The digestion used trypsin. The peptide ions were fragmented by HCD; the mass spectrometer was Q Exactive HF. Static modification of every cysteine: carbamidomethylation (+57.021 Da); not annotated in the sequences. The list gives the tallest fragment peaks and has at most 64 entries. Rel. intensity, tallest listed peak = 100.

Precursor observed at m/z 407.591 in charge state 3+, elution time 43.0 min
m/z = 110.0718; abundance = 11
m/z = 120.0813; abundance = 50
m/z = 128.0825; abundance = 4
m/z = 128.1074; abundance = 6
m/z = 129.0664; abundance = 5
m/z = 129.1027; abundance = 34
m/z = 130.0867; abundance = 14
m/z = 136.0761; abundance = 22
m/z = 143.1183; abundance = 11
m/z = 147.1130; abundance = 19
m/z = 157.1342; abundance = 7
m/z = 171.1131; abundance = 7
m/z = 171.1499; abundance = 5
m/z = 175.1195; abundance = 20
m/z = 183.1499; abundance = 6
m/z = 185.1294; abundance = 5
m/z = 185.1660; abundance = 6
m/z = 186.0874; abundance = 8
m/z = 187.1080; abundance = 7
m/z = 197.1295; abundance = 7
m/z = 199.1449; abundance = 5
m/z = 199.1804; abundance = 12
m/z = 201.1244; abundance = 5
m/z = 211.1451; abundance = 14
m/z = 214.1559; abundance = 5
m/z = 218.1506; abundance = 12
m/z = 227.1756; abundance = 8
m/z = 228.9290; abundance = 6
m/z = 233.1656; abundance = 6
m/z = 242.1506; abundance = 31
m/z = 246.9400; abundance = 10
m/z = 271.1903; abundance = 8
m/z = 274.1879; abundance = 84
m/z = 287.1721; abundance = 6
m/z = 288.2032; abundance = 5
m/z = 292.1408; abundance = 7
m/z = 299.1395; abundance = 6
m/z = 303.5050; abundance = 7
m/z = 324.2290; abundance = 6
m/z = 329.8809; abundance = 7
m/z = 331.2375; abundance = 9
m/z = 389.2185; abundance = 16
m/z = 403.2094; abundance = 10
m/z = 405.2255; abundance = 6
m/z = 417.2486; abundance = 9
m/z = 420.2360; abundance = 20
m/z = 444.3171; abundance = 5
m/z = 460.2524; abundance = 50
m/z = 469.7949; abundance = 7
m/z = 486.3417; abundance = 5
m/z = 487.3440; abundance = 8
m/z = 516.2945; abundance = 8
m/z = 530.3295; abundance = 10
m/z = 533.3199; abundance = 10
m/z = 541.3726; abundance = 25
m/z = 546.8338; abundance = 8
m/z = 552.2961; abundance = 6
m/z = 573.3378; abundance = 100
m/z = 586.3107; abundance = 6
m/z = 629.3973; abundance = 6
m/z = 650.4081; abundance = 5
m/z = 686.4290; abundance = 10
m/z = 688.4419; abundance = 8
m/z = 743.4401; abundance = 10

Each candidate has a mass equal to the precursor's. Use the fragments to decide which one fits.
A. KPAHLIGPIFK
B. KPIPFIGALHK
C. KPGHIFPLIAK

KPGHIFPLIAK, option C.

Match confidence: confident, 99%
Fragment assignments: {"110.07": "imm. H", "120.08": "imm. F", "129.10": "y1-H2O", "130.09": "y1-NH3", "147.11": "y1", "201.12": "y2-NH3", "218.15": "y2", "271.19": "y5++", "292.14": "int. PGH", "324.23": "int. PLI", "331.24": "y3", "403.21": "b4-NH3", "405.23": "int. PGHI", "420.24": "b4", "444.32": "y4", "469.79": "y8++", "516.29": "b5-NH3", "533.32": "b5", "541.37": "y5", "546.83": "y10++", "552.30": "int. PGHIF", "688.44": "y6"}